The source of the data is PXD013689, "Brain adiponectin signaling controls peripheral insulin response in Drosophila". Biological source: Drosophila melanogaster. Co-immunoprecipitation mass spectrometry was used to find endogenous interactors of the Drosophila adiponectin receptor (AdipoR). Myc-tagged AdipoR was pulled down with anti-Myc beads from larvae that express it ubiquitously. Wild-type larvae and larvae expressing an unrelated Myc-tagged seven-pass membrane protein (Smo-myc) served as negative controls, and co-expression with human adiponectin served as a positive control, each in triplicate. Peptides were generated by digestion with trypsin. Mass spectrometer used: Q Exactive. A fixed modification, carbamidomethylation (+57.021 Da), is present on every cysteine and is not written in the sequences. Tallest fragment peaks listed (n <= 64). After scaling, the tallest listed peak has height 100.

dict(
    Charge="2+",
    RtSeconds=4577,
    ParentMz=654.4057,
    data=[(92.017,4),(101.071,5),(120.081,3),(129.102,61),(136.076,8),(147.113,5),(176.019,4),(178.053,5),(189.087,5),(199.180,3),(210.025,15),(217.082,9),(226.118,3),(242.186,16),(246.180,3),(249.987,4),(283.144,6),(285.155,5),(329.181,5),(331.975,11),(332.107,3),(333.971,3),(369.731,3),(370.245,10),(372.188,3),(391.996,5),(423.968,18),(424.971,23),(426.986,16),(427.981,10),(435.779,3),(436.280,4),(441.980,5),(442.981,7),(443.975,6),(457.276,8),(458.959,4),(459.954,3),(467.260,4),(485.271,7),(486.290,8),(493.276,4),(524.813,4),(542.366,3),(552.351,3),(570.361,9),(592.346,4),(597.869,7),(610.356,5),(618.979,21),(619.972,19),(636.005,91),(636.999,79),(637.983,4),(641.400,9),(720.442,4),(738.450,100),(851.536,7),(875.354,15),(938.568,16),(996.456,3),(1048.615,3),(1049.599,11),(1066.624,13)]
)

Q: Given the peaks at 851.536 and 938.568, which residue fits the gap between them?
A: The step is 87.032; serine (S) has residue mass 87.032 and matches it.

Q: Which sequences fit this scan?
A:
1. IKQSLPPGLQVK (prob. 99%)

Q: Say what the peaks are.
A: {"imm Q": 101.07, "y1-H2O": 129.10, "y1": 147.11, "b2": 242.19, "y2": 246.18, "QSL internal": 329.18, "y7 2+": 369.73, "b3": 370.25, "b4": 457.28, "PPGLQ internal": 493.28, "y10-H2O 2+": 524.81, "a5": 542.37, "b5-H2O": 552.35, "b5": 570.36, "PPGLQV internal": 592.35, "y11 2+": 597.87, "y6": 641.40, "y7": 738.45, "y8": 851.54, "y9": 938.57, "y10-H2O": 1048.62, "y10-NH3": 1049.60, "y10": 1066.62}

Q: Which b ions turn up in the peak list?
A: b2, b3, b4 and b5.

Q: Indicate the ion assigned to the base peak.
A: At m/z 738.450: y7, corresponding to the last 7 residues (PPGLQVK), charge 1+.